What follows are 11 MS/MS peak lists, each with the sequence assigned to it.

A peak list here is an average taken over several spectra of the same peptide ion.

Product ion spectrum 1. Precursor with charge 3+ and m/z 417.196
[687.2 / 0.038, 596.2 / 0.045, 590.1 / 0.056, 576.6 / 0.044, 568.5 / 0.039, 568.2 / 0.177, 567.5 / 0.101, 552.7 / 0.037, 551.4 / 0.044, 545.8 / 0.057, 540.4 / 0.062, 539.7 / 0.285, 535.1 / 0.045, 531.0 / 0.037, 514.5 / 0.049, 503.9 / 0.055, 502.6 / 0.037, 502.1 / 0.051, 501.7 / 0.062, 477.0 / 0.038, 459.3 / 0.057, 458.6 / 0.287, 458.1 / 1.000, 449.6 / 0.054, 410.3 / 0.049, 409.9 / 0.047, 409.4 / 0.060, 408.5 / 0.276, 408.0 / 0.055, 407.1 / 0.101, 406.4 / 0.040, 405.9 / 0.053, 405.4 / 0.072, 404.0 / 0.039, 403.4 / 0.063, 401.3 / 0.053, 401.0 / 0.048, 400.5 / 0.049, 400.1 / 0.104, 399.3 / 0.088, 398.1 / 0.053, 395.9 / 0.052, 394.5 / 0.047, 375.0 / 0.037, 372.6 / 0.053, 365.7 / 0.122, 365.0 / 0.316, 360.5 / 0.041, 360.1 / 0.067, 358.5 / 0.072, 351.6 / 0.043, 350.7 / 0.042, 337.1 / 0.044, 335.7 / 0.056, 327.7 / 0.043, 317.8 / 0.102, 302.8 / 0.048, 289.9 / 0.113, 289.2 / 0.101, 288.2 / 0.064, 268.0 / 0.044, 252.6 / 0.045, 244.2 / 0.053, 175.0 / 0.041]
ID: NGYWGHPQYK
Confidence: 99%
Fragment assignments: 289.9 -> b5^2+, 365.0 -> y6^2+, 407.1 -> b7^2+, 458.1 -> y7^2+, 539.7 -> y8^2+, 568.2 -> y9^2+

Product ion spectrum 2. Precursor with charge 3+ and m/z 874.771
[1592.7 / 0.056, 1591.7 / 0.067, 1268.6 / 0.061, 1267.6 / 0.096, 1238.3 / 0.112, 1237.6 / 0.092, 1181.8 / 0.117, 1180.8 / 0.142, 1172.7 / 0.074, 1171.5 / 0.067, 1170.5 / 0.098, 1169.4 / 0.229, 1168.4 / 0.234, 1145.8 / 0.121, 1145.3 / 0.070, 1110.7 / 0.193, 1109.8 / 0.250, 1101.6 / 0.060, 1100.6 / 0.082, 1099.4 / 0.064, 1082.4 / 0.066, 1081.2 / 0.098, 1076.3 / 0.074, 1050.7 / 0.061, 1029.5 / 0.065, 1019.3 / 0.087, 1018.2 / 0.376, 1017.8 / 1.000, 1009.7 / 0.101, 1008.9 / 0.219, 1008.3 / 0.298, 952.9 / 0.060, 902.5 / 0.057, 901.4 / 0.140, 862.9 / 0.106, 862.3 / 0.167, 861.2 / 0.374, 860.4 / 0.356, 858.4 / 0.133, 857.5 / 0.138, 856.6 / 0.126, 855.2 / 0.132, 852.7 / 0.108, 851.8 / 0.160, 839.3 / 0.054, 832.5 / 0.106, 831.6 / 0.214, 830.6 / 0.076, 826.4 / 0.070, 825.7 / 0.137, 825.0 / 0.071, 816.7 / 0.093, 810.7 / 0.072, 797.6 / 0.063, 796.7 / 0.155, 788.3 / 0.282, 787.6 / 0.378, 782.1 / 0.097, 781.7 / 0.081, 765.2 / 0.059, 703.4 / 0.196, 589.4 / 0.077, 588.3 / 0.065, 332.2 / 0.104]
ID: MEAAGKPTDKPNLVCGPVQICWHK
Confidence: 90%
Fragment assignments: 332.2 -> b3, 588.3 -> b6, 861.2 -> y15^2+, 901.4 -> b9, 902.5 -> b9 13C, 1017.8 -> y18^2+, 1029.5 -> b10, 1172.7 -> y22-18^2+

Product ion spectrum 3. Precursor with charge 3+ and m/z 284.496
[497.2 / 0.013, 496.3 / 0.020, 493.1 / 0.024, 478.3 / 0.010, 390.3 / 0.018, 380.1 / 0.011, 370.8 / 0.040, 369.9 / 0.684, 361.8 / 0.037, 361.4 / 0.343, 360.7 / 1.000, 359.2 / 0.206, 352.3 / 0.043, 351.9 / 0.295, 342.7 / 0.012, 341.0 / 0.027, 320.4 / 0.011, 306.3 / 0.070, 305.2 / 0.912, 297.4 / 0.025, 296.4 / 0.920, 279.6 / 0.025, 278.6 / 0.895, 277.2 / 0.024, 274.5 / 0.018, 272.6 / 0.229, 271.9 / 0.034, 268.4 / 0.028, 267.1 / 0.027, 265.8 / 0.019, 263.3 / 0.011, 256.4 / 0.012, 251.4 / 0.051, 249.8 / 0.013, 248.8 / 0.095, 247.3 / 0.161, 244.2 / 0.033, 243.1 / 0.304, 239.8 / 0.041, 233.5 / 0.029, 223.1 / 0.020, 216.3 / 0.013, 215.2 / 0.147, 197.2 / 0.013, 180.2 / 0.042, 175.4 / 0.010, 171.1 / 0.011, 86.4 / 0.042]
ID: LEIHSPR
Confidence: 99%
Fragment assignments: 215.2 -> a2, 243.1 -> b2, 247.3 -> b4^2+, 248.8 -> y4^2+, 278.6 -> precursor-18^3+, 305.2 -> y5^2+, 359.2 -> y3, 369.9 -> y6^2+

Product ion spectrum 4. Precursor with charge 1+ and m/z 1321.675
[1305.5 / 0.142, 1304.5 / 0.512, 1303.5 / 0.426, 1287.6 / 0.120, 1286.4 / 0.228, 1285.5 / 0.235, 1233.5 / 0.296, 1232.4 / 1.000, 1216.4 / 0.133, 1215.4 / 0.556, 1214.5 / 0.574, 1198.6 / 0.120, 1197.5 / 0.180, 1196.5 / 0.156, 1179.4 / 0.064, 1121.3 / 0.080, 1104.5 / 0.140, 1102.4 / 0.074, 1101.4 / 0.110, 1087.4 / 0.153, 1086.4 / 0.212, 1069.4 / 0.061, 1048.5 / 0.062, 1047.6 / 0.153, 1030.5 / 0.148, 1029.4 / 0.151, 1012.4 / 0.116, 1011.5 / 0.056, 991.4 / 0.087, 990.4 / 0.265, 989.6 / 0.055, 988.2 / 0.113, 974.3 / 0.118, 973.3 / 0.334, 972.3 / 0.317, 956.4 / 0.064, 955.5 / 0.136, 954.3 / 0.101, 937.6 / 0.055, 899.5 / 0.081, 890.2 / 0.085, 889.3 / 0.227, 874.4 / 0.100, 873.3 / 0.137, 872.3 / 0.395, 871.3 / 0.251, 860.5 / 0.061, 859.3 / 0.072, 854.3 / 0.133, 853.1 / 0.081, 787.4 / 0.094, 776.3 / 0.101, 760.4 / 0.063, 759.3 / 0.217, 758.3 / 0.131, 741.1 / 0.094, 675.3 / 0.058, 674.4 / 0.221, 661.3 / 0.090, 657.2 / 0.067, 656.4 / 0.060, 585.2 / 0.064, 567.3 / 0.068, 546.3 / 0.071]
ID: GYINSLGALTGGQA
Confidence: 99%
Fragment assignments: 674.4 -> y8, 675.3 -> y8 13C, 758.3 -> b8-18, 776.3 -> b8, 787.4 -> y9, 871.3 -> b9-18, 872.3 -> b9-17, 873.3 -> b9-17 13C, 889.3 -> b9, 890.2 -> b9 13C, 972.3 -> b10-18, 990.4 -> b10, 991.4 -> b10 13C, 1029.4 -> b11-18, 1047.6 -> b11, 1048.5 -> b11 13C, 1086.4 -> b12-18, 1087.4 -> b12-18 13C, 1101.4 -> y12, 1102.4 -> y12 13C, 1104.5 -> b12, 1214.5 -> b13-18, 1232.4 -> b13, 1233.5 -> b13 13C, 1303.5 -> precursor-18, 1304.5 -> precursor-17

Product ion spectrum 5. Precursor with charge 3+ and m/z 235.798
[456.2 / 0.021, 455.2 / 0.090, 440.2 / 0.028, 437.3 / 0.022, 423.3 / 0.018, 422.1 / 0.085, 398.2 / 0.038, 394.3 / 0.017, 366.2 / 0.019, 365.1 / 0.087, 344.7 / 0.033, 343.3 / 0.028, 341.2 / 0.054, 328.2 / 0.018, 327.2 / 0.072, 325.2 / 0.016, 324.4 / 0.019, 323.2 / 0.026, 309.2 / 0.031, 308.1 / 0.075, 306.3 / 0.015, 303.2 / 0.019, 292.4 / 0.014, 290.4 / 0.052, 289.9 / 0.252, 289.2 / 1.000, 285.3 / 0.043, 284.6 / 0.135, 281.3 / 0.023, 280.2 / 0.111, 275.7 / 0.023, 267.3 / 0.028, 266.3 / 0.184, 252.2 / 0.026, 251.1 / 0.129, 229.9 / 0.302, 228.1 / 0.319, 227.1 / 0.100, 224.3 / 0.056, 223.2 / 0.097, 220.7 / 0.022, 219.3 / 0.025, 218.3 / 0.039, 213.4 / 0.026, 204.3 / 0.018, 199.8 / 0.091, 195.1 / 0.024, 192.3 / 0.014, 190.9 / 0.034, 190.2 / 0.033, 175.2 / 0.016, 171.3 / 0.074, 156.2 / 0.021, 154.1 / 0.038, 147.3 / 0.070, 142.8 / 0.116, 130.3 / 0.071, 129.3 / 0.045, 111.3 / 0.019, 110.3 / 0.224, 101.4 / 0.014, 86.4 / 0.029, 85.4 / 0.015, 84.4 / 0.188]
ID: HIGGGHK
Confidence: 95%
Fragment assignments: 142.8 -> y2^2+, 199.8 -> y4^2+, 223.2 -> a2, 228.1 -> y5^2+, 229.9 -> precursor-18^3+, 251.1 -> b2, 280.2 -> b6^2+ or a3, 284.6 -> y6^2+, 308.1 -> b3, 341.2 -> y3, 365.1 -> b4, 366.2 -> b4 13C, 398.2 -> y4, 422.1 -> b5, 423.3 -> b5 13C, 455.2 -> y5, 456.2 -> y5 13C

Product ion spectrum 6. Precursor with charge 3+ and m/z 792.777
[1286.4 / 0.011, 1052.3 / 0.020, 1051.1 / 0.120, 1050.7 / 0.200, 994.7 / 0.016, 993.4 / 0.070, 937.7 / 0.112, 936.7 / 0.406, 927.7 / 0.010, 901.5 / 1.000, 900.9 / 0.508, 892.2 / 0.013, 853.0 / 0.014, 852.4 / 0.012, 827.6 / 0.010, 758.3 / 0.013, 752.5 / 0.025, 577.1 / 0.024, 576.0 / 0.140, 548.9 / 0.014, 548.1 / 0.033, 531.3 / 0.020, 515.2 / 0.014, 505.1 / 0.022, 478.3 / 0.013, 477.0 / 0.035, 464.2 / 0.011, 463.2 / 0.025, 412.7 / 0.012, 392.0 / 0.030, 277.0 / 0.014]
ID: LYDIAPVTPGVAVDLSHIPTAVK
Confidence: 90%
Fragment assignments: 277.0 -> b2, 392.0 -> b3, 505.1 -> b4, 515.2 -> y5, 548.1 -> a5, 576.0 -> b5, 577.1 -> b5 13C, 752.5 -> y15^2+, 852.4 -> y8, 901.5 -> y18^2+, 936.7 -> y19^2+, 993.4 -> y20^2+, 1050.7 -> y21^2+

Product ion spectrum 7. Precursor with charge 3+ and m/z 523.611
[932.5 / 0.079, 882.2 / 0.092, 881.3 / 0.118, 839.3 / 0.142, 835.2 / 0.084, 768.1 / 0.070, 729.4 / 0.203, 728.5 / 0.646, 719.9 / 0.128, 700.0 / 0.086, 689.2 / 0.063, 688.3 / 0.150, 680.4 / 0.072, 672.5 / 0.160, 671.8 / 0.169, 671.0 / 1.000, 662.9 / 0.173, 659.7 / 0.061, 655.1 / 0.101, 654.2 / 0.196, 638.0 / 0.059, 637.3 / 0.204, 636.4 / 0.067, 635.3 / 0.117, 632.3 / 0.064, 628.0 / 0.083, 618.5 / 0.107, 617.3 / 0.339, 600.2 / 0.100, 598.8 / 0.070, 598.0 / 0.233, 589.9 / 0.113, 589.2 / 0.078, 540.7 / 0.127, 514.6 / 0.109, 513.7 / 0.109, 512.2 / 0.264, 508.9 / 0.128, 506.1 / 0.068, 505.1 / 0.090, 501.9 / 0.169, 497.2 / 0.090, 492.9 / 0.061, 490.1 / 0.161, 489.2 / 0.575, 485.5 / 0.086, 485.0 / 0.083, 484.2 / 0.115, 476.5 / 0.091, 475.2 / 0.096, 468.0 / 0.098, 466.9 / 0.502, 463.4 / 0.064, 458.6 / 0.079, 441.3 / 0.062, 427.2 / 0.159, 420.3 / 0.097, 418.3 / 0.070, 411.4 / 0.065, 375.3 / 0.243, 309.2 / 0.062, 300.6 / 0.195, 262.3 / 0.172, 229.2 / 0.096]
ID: IDASHLPFAQNISR
Confidence: 99%
Fragment assignments: 229.2 -> b2, 262.3 -> y2, 309.2 -> y5^2+, 375.3 -> y3, 441.3 -> b8^2+, 466.9 -> y8^2+, 489.2 -> y4, 490.1 -> y4 13C, 540.7 -> b10^2+, 598.0 -> b11^2+, 617.3 -> y5, 635.3 -> y11^2+, 637.3 -> b6, 654.2 -> b12^2+, 671.0 -> y12^2+, 688.3 -> y6, 689.2 -> y6 13C, 728.5 -> y13^2+, 881.3 -> b8, 932.5 -> y8

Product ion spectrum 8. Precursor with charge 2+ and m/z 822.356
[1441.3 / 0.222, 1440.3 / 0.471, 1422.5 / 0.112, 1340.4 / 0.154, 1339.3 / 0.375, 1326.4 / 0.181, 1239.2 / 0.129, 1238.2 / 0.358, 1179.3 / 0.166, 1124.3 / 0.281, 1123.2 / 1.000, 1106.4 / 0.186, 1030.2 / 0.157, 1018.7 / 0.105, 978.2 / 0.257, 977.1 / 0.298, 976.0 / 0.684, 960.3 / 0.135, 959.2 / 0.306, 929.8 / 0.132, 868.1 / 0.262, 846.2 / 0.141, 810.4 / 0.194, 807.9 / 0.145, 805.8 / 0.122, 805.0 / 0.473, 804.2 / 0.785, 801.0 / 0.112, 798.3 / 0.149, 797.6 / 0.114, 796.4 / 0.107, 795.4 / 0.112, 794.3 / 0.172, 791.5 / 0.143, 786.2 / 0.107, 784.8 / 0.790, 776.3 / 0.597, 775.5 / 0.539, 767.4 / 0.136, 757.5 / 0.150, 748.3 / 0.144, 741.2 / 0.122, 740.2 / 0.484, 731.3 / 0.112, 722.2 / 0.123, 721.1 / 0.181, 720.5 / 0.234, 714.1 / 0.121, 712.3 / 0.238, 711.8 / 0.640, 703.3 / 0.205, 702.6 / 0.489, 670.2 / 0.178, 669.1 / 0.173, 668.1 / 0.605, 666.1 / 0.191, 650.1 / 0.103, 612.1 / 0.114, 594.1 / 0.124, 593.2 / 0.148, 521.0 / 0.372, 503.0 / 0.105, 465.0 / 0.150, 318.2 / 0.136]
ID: M(ox)VAFSNYFFDTTQG
Confidence: 99%
Fragment assignments: 465.0 -> b4, 503.0 -> y5-18, 521.0 -> y5, 650.1 -> y6-18, 666.1 -> b6, 668.1 -> y6, 669.1 -> y6 13C, 976.0 -> b8, 977.1 -> b8 13C, 1123.2 -> b9, 1124.3 -> b9 13C, 1179.3 -> y10, 1238.2 -> b10, 1239.2 -> b10 13C, 1326.4 -> y11, 1339.3 -> b11, 1340.4 -> b11 13C, 1422.5 -> b12-18, 1440.3 -> b12, 1441.3 -> b12 13C

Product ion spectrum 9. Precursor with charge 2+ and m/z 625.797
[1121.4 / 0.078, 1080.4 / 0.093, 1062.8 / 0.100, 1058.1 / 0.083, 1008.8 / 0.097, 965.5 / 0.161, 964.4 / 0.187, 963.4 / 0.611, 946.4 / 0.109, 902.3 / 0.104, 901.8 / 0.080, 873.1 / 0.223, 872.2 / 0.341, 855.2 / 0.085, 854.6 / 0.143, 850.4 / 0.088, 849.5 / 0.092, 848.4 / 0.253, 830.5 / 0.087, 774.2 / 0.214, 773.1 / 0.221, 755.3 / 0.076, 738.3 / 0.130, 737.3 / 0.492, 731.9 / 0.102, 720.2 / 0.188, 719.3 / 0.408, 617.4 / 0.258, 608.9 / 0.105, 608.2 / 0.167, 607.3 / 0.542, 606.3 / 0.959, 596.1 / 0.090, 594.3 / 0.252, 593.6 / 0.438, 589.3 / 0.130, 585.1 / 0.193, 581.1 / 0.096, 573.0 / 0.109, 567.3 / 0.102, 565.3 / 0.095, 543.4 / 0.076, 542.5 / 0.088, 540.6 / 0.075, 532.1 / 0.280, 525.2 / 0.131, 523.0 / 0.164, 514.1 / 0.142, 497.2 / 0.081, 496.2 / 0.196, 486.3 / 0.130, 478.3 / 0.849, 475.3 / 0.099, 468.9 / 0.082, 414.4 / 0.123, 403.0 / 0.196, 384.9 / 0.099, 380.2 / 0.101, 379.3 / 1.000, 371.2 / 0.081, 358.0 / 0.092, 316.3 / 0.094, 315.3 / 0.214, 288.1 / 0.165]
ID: MGVDELQVGM(ox)R
Confidence: 99%
Fragment assignments: 288.1 -> b3, 379.3 -> y3, 380.2 -> y3 13C, 403.0 -> b4, 478.3 -> y4, 514.1 -> b5-18, 532.1 -> b5, 606.3 -> y5, 719.3 -> y6, 720.2 -> y6 13C, 755.3 -> b7-18, 773.1 -> b7, 848.4 -> y7, 849.5 -> y7 13C, 872.2 -> b8, 873.1 -> b8 13C, 946.4 -> y8-17, 963.4 -> y8, 964.4 -> y8 13C

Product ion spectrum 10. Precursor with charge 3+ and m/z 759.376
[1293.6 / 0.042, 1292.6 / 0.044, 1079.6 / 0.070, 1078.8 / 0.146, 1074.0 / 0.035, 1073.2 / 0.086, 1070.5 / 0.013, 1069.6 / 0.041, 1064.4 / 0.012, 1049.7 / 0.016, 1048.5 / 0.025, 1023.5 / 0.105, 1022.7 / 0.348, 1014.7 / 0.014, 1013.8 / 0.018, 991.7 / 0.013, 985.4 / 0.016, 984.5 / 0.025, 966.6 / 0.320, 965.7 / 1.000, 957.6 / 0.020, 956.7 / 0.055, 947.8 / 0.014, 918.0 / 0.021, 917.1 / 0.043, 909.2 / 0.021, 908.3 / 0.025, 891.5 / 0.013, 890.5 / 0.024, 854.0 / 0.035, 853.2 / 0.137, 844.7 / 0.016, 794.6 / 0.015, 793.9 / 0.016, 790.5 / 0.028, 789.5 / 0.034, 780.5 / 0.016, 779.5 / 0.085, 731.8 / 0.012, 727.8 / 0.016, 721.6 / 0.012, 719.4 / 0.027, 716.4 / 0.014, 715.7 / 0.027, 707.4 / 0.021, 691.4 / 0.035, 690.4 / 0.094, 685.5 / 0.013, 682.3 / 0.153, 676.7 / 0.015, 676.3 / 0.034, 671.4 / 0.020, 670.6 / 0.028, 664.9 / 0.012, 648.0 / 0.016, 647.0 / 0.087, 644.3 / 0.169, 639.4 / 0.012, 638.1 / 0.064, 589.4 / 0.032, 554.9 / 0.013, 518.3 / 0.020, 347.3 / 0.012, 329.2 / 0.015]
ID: MTNPQFAGHPFGTTVTAETLR
Confidence: 99%
Fragment assignments: 589.4 -> y5, 644.3 -> y18^3+, 647.0 -> y12^2+, 682.3 -> y19^3+, 690.4 -> y6, 719.4 -> b6, 779.5 -> y15^2+, 789.5 -> y7, 853.2 -> y16^2+, 890.5 -> y8, 891.5 -> y8 13C, 917.1 -> y17^2+, 965.7 -> y18^2+, 984.5 -> b9, 985.4 -> b9 13C, 1022.7 -> y19^2+, 1048.5 -> y10, 1049.7 -> y10 13C, 1073.2 -> y20^2+, 1292.6 -> y12, 1293.6 -> y12 13C

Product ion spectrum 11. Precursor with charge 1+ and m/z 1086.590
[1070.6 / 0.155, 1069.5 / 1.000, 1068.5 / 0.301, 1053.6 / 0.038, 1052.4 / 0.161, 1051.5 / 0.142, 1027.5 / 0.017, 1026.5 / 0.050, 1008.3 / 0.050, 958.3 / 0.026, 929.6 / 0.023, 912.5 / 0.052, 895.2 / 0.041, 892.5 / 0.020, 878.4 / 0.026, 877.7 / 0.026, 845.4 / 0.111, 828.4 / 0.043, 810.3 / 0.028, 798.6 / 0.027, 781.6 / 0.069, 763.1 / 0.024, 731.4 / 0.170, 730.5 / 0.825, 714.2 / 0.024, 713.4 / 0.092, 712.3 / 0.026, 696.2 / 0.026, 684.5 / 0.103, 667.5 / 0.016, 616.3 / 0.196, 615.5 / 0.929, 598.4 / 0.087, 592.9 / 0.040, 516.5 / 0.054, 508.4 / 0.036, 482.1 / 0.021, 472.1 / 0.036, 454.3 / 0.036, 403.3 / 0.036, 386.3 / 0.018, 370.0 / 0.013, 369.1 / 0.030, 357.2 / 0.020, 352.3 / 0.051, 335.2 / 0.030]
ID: KLDDVLNNR
Confidence: 99%
Fragment assignments: 598.4 -> y5-17, 615.5 -> y5, 684.5 -> b6, 713.4 -> y6-17, 730.5 -> y6, 731.4 -> y6 13C, 845.4 -> y7, 1068.5 -> precursor-18

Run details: The sample analysed here came from Escherichia coli. The method of fragmentation was CID. Fragments were measured at unit resolution, so match them within 0.5 m/z.